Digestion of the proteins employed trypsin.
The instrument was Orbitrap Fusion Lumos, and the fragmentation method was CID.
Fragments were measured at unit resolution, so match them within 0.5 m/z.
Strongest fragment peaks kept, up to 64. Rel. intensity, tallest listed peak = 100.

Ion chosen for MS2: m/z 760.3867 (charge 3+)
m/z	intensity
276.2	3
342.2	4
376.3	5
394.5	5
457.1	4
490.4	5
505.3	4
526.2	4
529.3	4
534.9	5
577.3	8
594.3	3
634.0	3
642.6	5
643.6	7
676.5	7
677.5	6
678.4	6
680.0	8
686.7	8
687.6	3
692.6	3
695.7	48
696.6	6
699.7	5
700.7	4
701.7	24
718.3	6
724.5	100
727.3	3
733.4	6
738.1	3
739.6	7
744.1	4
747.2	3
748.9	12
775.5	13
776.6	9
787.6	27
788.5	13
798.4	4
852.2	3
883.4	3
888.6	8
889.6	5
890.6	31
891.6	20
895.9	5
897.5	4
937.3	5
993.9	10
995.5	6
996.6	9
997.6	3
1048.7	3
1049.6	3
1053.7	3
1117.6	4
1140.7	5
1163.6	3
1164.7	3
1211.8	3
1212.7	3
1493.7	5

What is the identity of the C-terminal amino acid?
Residue: arginine (R).

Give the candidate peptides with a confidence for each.
[+229.1629]-DLAFVDPEDC[+57.0215]TPLSTITR (0.99)

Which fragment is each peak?
y2	276.2
y4	490.4
b3	529.3
y5	577.3
b4	676.5
y12^2	695.7
b5	775.5
y7	787.6
y7 iso1	788.5
y8	888.6
y8 iso1	889.6
b6	890.6
b6 iso1	891.6
b16-H2O^2 or b16-NH3^2	993.9
y9	1048.7
y10	1163.6